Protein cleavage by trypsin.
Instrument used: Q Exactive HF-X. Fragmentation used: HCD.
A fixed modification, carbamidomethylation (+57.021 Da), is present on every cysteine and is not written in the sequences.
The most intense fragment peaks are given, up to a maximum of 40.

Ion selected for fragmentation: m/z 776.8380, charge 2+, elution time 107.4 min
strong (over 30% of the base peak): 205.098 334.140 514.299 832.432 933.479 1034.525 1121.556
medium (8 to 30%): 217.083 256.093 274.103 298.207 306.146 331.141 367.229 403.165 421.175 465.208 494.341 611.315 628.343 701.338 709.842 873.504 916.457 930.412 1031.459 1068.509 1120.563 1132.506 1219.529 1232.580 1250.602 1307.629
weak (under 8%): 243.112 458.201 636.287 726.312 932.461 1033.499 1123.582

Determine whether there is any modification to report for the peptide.
Yes, it has phosphorylation on S11 and a SILAC label on K13.

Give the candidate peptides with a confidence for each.
FGESTTGFNFS(+79.97)FK(+4.03) (99%)

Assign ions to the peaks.
298.21 y2
465.21 y3
726.31 y5
930.41 y7
1031.46 y8
1132.51 y9
1219.53 y10
205.10 b2
334.14 b3
421.18 b4
367.23 y3-H3PO4
514.30 y4-H3PO4
628.34 y5-H3PO4
832.43 y7-H3PO4
933.48 y8-H3PO4
1034.53 y9-H3PO4
1121.56 y10-H3PO4
1250.60 y11-H3PO4
1307.63 y12-H3PO4
403.17 b4-H2O
306.15 a3
217.08 internal ES
256.09 internal GES-H2O
274.10 internal GES

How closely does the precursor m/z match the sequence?
Taking 776.8365 as the calculated m/z, the error equals +1.9 ppm.

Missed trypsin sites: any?
The peptide contains none.

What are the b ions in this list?
b2, b3 and b4.